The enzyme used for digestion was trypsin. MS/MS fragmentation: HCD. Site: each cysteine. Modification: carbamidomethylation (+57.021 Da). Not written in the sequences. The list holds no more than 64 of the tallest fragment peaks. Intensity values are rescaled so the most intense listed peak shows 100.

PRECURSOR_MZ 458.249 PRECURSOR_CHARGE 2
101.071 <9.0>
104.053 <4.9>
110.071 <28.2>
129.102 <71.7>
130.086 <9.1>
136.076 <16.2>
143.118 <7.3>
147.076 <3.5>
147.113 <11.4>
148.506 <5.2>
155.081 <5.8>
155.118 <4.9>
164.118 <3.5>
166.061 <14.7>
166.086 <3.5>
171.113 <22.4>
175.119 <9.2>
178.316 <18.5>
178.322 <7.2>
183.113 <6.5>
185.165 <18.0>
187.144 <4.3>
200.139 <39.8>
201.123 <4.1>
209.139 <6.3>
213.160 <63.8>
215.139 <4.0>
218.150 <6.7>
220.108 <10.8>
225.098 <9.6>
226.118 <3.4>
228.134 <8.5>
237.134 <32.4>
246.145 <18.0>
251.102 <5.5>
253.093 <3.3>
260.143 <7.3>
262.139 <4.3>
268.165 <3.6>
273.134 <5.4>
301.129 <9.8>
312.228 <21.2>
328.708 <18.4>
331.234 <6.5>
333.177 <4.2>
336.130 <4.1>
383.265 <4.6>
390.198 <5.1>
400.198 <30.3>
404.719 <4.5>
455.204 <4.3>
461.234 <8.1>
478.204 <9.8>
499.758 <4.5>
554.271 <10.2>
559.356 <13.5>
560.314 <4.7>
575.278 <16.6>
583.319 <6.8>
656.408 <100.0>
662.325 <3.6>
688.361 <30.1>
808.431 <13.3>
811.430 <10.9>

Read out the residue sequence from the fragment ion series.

Converting the precursor at m/z 458.249 (2+) to neutral mass gives 914.483 Da.

We read the y series from the C-terminus, starting from water plus a proton (19.018):
y1 147.113: +128.095 = K
y2 262.139: +115.026 = D
y3 333.177: +71.038 = A
y4 390.198: +57.021 = G
y5 461.234: +71.036 = A
y6 575.278: +114.044 = N
y7 688.361: +113.083 = L/I
Whole peptide (MH+) minus the last y ion: 227.13 = a mass that would fit A + R, or L/I + N, or Q + V

b ladder from the N-terminus, baseline proton = 1.007:
b2 228.134: +227.127 = a mass that would fit A + R, or L/I + N, or Q + V
b 583.319: +355.185 = residues left unassigned
Gap between the last b ion and the whole peptide (MH+, less water): 314.16 = a mass that would fit K + W

The steps fix {227.127}LNAGADK, where a mass stands for residues that they leave open. L stands for leucine or isoleucine, which have the same mass.

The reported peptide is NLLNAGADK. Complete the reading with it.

The gap of 227.127 is NL, calculated 227.127.
The whole peptide comes to 914.482 Da, against 914.483 measured.

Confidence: 0.99
Fragment ions: y1 (147.11); y2 (262.14); y3 (333.18); y4 (390.20); y5 (461.23); y6 (575.28); y7 (688.36); b2 (228.13); b6 (583.32); y1-H2O (129.10); y1-NH3 (130.09); a2 (200.14)